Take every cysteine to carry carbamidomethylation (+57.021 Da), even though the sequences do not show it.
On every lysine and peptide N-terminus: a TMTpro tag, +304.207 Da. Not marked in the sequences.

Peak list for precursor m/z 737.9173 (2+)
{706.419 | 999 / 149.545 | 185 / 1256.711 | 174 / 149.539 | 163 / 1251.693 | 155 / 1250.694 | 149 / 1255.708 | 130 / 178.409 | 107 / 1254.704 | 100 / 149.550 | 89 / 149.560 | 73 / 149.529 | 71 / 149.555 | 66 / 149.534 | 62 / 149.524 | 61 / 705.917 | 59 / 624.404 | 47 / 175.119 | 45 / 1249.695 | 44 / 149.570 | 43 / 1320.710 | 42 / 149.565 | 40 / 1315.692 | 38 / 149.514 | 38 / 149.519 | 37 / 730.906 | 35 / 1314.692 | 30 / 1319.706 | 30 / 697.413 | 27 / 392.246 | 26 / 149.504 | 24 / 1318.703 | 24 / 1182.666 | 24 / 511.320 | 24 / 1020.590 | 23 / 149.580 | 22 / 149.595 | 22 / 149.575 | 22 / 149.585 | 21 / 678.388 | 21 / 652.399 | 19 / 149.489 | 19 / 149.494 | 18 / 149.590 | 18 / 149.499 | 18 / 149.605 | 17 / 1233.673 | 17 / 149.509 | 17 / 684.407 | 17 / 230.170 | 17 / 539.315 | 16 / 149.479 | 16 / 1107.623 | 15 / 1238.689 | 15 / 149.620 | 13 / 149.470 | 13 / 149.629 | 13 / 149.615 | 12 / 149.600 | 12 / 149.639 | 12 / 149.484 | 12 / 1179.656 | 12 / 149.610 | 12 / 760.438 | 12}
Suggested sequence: SFIM[Oxidation]SSTLIR
Reliability: probable, 90%
PTMs: oxidation on M4
Error: +1.0 ppm
From protein: Zinc finger protein 629 (ZNF629, Q9UEG4)
Protein positions: 438-447
Organism: Homo sapiens
Stretches of unproven order: M4-I9
Identified fragments: 705.917 is precursor-64^2; 624.404 is a3; 175.119 is y1; 392.246 is b1; 511.320 is a2; 652.399 is b3; 539.315 is b2

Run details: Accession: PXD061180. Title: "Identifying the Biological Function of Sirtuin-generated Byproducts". Organism of origin: Homo sapiens. Conditions of this sample: strain: HCT116; material: cell lysate; extract: soluble fraction after 48-58 °C heat gradient; multiplexed treatments: water control, O-acetyl-ADP-ribose, ADP-ribose, nicotinamide, NAD, AMP (1 mM each). Cleavage enzyme: trypsin. The peptide ions were fragmented by HCD; the mass spectrometer was Orbitrap Fusion Lumos.